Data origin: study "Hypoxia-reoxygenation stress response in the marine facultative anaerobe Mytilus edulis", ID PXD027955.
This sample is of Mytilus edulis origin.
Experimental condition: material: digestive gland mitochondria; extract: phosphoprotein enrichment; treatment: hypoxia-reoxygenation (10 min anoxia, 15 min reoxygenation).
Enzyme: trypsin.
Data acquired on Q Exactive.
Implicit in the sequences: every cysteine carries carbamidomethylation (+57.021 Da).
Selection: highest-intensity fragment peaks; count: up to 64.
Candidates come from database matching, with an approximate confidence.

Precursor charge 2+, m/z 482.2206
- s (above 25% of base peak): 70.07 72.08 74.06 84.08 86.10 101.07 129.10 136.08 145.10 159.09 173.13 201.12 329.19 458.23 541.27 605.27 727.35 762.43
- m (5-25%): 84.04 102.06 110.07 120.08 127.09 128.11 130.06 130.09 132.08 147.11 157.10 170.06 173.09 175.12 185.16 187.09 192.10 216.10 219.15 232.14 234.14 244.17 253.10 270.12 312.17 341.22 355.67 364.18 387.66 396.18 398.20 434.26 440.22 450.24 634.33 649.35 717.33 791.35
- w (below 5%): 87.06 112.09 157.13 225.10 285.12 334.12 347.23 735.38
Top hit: TAWM(+15.99)EPGR 0.99
Molecular formula: C41H62N12O13S
Mass error: -1.4 ppm
Intensity explained: 44%
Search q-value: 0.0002
Source protein: PrlC (MEDL_37954, A0A8S3SVN8)
Peak assignments: imm W 159.09; y3 329.19; a2 145.10; y5 605.27; imm P 70.07; y6-64 727.35; y4 458.23; y5-64 541.27; a1 74.06; b2 173.09; imm E-18 84.04; y6-17(2+) 387.66; y1 175.12; y6 791.35; y3-17 312.17; imm E 102.06; y6(2+) 396.18; y4-18 440.22; y6-64(2+) 364.18; y2 232.14; imm R-17 112.09